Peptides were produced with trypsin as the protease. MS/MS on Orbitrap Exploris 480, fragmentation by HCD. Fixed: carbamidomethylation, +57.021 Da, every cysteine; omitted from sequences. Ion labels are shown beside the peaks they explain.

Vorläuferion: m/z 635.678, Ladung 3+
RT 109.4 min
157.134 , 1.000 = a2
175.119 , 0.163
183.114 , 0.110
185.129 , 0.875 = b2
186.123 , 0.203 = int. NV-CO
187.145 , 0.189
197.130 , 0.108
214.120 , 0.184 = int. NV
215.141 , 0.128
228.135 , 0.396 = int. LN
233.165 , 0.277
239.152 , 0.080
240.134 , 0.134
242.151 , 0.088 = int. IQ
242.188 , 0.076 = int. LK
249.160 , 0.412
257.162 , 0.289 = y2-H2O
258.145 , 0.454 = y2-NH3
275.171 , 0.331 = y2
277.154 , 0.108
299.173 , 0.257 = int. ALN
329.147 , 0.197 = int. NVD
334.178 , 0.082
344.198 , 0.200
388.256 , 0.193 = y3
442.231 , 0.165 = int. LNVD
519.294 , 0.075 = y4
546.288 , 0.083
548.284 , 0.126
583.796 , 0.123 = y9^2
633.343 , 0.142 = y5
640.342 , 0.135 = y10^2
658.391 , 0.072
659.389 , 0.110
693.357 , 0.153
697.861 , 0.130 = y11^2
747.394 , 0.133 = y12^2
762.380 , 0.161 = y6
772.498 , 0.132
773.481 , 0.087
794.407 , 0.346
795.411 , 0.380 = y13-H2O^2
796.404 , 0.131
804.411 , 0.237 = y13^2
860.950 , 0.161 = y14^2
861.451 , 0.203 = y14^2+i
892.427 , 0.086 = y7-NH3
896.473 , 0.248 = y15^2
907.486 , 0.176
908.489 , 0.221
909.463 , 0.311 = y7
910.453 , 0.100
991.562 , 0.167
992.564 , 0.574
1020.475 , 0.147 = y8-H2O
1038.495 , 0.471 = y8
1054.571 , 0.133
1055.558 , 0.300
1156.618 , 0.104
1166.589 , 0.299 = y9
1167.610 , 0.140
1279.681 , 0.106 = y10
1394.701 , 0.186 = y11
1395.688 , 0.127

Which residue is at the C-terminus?
Lysine [K].

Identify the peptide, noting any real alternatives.
IALNVDLKEFENMIQK (almost certain, 99%)
Likely interfering peptide: LTFLTFELER (2+), giving y1 175.119, b2 215.141, y4 546.288, y5 693.357, y6 794.407, y7 907.486